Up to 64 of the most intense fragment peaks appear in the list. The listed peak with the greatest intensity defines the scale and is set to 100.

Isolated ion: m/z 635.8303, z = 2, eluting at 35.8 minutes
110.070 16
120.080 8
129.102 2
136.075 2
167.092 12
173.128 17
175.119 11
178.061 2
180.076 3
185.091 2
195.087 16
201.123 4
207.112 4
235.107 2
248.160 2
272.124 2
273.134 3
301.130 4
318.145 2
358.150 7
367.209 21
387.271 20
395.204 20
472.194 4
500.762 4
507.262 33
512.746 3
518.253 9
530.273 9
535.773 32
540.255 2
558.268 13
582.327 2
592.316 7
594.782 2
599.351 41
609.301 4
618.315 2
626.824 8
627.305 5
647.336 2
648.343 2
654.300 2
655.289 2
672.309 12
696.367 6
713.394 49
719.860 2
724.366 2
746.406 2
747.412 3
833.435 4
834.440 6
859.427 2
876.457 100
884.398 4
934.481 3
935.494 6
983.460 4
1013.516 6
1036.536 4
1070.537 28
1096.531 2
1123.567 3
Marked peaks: 175.119 = y1 +R, 387.271 = y3 +VI, 599.351 = y5 +PD, 713.394 = y6 +N, 876.457 = y7 +Y, 1013.516 = y8 +H, 507.262 = y8++, 1070.537 = y9 +G, 535.773 = y9++, 592.316 = y10++ +L, 201.123 = b2 +SL, 395.204 = b4 +GH, 558.268 = b5 +Y, 672.309 = b6 +N, 884.398 = b8 +PD, 983.460 = b9 +V, 582.327 = y5-NH3, 696.367 = y6-NH3, 859.427 = y7-NH3, 540.255 = b5-H2O, 654.300 = b6-H2O, 655.289 = b6-NH3, 173.128 = a2, 367.209 = a4, 530.273 = a5, 626.824 = precursor-H2O++, 167.092 = int. GH-CO, 195.087 = int. GH, 273.134 = int. HY-CO, 301.130 = int. HY, 358.150 = int. GHY, 472.194 = int. GHYN, 110.070 = H immonium, 136.075 = Y immonium
Top hit: SLGHYNPDVIR
Confidence: near certain
PTMs: none | Molecular formula: C56H87N17O17 | Monoisotopic mass: 1269.6466 Da | Error: -0.4 ppm | Backbone bonds with an ion: 9 of 10 | Species: Toxoplasma gondii | Neutral mass: 1269.646 Da
Probably mixed in: FSTTSVNDAVTK [z=2] - 235.107 = b2, 248.160 = y2, 647.336 = y6, 746.406 = y7, 833.435 = y8, 934.481 = y9

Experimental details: The sample is from Toxoplasma gondii ME49. The study asks how formin 1 (FRM1) in Toxoplasma gondii is positioned at the parasite apex and regulated during the switch from intracellular replication to motility. Proteins bound to beads, likely co-purifying with FRM1, were identified by mass spectrometry; this revealed a complex with a protein methyltransferase. Sample conditions: strain: ME49; extract: in-gel tryptic digest. Protease: trypsin. Analysis was carried out on Orbitrap Eclipse.